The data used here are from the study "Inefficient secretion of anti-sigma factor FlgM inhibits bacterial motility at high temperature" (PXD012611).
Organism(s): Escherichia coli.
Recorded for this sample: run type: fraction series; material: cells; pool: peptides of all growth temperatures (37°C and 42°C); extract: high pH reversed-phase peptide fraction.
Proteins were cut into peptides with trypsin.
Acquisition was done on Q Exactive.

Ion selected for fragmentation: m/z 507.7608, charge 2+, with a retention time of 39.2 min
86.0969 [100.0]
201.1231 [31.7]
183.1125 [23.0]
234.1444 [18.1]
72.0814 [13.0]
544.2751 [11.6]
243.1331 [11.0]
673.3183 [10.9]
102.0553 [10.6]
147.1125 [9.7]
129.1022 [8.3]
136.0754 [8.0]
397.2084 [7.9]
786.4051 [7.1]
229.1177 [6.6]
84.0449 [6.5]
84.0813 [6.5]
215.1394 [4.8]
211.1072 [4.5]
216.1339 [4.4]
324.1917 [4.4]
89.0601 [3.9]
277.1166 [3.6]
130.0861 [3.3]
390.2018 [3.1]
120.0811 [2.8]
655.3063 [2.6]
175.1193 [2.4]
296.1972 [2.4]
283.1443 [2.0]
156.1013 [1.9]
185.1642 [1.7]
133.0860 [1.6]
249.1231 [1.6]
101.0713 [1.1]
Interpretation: EVIEFYSK
Conf.: 0.99
Mods: none; Theoretical neutral mass: 1013.5070 Da; Explained intensity: 88%; Taxon: Escherichia coli; Neutral mass: 1013.507 Da
Interpreted peaks:
V immonium 72.0814
E-H2O immonium 84.0449
K-NH3 immonium 84.0813
L/I immonium 86.0969
a1+ 102.0553
F immonium 120.0811
y1-H2O+ 129.1022
y1-NH3+ 130.0861
Y immonium 136.0754
y1+ 147.1125
a2+ 201.1231
b2-H2O+ 211.1072
internal IE-CO 215.1394
y2-H2O+ 216.1339
b2+ 229.1177
y2+ 234.1444
internal IE 243.1331
internal EF-CO 249.1231
internal EF 277.1166
b3-H2O+ 324.1917
internal IEF 390.2018
y3+ 397.2084
y4+ 544.2751
y5-H2O+ 655.3063
y5+ 673.3183
y6+ 786.4051